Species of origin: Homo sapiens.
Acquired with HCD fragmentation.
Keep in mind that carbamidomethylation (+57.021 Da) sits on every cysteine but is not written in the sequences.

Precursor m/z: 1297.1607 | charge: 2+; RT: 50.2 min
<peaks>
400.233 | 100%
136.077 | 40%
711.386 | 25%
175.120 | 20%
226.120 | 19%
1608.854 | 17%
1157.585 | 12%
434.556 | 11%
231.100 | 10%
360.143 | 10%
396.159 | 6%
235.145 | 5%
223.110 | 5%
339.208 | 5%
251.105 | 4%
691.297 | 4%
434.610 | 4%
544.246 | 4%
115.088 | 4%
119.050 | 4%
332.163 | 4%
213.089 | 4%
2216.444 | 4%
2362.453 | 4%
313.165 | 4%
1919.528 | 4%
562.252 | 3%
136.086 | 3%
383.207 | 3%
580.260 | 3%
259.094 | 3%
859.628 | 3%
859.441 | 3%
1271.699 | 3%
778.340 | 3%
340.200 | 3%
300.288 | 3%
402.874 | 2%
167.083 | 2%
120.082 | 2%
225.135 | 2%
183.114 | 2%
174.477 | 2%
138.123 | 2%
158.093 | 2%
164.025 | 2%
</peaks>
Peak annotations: 175.120 [y1 +R]; 400.233 [y3 +PQ]; 711.386 [y6 +PVD]; 1157.585 [y10]; 1608.854 [y14]; 251.105 [b2 +YS]; 158.093 [y1-NH3]; 383.207 [y3-NH3]; 396.159 [b3-H2O]; 223.110 [a2]; 213.089 [internal DP]; 226.120 [internal PQ]; 231.100 [internal TE]; 259.094 [internal EE]; 339.208 [internal LPQ]; 360.143 [internal TEE]; 120.082 [imm. F]; 136.077 [imm. Y]
Call: YSYVTEELPQLINANFPVDPQR, probability 90%
Modifications: none
Calculated monoisotopic mass: 2592.2860 Da
Precursor mass error: +8.0 ppm
Organism: Homo sapiens
Neutral mass: 2592.307 Da
Residues the ladder does not order: Y1-S2, Y3-L8, P9-I12, N13-F16, P17-D19, P20-Q21